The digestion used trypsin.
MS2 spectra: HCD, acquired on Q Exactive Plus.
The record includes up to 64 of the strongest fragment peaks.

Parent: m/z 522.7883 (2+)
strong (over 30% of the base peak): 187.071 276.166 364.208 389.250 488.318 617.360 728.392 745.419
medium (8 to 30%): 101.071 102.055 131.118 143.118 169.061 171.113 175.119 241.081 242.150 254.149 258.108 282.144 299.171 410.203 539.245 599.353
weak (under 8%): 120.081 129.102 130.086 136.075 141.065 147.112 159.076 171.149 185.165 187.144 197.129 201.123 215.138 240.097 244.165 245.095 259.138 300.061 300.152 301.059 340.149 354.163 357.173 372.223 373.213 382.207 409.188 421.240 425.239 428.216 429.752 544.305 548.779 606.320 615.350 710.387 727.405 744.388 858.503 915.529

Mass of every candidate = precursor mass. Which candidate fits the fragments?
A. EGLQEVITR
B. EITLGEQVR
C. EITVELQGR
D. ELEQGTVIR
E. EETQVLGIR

The answer is A, EGLQEVITR.

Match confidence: 0.99
Annotated peaks: 101.071 = imm. Q, 102.055 = a1, 143.118 = int GL-CO, 159.076 = a2, 169.061 = b2-H2O, 171.113 = int GL, 175.119 = y1, 187.071 = b2, 187.144 = int IT-CO, 197.129 = int IT-H2O, 215.138 = int IT, 240.097 = int QE-H2O, 242.150 = int LQ, 258.108 = int QE, 259.138 = y2-NH3, 276.166 = y2, 282.144 = b3-H2O, 299.171 = int GLQ, 300.152 = b3, 357.173 = int QEV, 364.208 = y6-H2O++, 372.223 = y3-NH3, 373.213 = y6++, 389.250 = y3, 410.203 = b4-H2O, 421.240 = y7-NH3++, 428.216 = b4, 429.752 = y7++, 488.318 = y4, 539.245 = b5-H2O, 599.353 = y5-H2O, 617.360 = y5, 727.405 = y6-H2O, 728.392 = y6-NH3, 745.419 = y6, 858.503 = y7, 915.529 = y8